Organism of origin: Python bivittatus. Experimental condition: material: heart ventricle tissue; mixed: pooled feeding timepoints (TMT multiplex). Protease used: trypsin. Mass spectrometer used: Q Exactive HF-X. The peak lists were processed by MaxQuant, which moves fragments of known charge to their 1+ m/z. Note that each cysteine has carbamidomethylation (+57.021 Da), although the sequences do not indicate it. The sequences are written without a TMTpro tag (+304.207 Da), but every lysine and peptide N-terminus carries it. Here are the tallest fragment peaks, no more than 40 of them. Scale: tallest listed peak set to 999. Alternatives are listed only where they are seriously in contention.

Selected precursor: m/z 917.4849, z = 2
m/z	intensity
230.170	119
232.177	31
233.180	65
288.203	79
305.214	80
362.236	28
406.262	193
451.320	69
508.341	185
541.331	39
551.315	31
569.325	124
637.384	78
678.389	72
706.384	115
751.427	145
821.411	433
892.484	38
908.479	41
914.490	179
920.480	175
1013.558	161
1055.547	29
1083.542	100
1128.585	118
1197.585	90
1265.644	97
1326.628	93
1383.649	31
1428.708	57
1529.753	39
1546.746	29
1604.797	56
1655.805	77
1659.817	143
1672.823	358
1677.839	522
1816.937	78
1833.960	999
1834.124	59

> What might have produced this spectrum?
TYHDVYNEGK
Probability correct: 99%

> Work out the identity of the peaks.
y1: 451.320
y2: 508.341
y3: 637.384
y4: 751.427
y5: 914.490
y6: 1013.558
y7: 1128.585
y8: 1265.644
y9: 1428.708
b1: 406.262
b2: 569.325
b3: 706.384
b4: 821.411
b5: 920.480
b6: 1083.542
b7: 1197.585
b8: 1326.628
b9: 1383.649
b2-H2O: 551.315
a2: 541.331
a3: 678.389
a5: 892.484
a6: 1055.547
precursor-H2O 2+: 908.479
precursor: 1833.960
whole tag: 305.214

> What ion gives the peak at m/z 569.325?
The peak at m/z 569.325 is assigned to b2, which represents the first 2 residues (TY), charge 1+.

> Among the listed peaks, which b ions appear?
b1, b2, b3, b4, b5, b6, b7, b8 and b9.

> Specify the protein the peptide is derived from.
Nebulin-related-anchoring protein-like (LOC103055167, A0A9F2RCD1), residues 121 to 130.

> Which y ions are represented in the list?
y1, y2, y3, y4, y5, y6, y7, y8 and y9.